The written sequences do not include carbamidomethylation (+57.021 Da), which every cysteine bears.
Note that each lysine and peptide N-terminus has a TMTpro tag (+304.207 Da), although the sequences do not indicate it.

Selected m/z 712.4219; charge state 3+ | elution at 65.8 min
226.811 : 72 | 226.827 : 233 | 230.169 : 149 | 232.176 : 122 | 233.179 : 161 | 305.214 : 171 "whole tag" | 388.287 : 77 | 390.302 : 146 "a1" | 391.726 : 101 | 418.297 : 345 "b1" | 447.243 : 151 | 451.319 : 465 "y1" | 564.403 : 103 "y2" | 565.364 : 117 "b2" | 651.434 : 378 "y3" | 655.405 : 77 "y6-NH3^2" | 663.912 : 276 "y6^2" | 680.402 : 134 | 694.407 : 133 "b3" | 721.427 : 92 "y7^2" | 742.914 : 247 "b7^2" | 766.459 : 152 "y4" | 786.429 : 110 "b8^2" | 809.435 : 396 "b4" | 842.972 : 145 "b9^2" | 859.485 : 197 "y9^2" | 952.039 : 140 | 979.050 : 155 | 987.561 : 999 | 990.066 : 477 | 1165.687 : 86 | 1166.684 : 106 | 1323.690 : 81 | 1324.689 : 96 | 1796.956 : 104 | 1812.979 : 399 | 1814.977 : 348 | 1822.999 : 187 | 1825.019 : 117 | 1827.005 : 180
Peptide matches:
  LFEDQKDSIK	almost certain
PTMs: only the fixed ones
Chemical formula: C78[13C]21H162N16[15N]6O28
Calculated monoisotopic mass: 2134.2456 Da
Precursor error: -0.8 ppm
Matched intensity: 43%
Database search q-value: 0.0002
Protein match: Serine protein kinase (prkA, Q6MR70)
Observed mass: 2134.244 Da

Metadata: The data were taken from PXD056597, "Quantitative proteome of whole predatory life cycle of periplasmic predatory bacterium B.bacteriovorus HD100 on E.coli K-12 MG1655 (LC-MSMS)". Sample origin: Bdellovibrio bacteriovorus HD100. Cell pellets boiled in SDS/DTT, SP3 cleanup, trypsin digestion, TMTpro 18-plex labelling with pooled reference, high-pH reversed-phase prefractionation into 9 pools, nano-LC C18 DDA on Orbitrap with HCD. Recorded for this sample: strain: HD100 and K-12 MG1655; material: cell pellet; genotype: wild type; medium: Ca/HEPES buffer. Cleavage enzyme: trypsin. For these measurements the instrument was Orbitrap Fusion Lumos.